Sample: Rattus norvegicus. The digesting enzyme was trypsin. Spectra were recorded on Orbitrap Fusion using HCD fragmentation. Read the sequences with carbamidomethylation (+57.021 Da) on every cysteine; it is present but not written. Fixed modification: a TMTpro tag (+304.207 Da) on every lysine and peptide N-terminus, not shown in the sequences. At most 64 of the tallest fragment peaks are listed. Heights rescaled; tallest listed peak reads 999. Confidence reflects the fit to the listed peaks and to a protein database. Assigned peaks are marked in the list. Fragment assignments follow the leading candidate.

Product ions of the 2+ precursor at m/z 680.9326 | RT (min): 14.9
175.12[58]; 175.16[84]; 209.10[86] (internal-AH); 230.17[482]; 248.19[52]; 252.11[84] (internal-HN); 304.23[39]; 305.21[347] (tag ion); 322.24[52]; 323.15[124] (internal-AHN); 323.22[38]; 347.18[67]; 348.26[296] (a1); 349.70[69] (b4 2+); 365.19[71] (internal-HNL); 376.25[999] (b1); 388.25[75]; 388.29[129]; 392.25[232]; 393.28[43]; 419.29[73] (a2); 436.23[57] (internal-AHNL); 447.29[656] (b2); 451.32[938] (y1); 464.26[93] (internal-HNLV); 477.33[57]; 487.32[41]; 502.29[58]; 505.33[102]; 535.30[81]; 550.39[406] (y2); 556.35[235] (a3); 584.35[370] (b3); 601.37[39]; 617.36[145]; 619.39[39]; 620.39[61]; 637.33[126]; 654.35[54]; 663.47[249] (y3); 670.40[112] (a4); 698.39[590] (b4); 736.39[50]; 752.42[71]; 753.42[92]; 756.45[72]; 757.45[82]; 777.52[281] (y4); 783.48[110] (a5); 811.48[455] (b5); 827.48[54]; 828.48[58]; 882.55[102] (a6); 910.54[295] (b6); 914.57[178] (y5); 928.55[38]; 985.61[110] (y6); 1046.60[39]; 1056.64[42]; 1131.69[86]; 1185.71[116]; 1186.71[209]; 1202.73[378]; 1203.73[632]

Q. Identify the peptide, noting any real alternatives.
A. AAHNLVK
ID confidence: 99%

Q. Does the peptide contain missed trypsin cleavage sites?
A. None.

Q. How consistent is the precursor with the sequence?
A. Expected m/z 680.9315; deviation +1.7 ppm.

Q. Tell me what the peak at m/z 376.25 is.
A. The peak at m/z 376.25 belongs to b1, i.e. the first residue (A), charge 1+.

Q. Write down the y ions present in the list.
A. y1, y2, y3, y4, y5 and y6.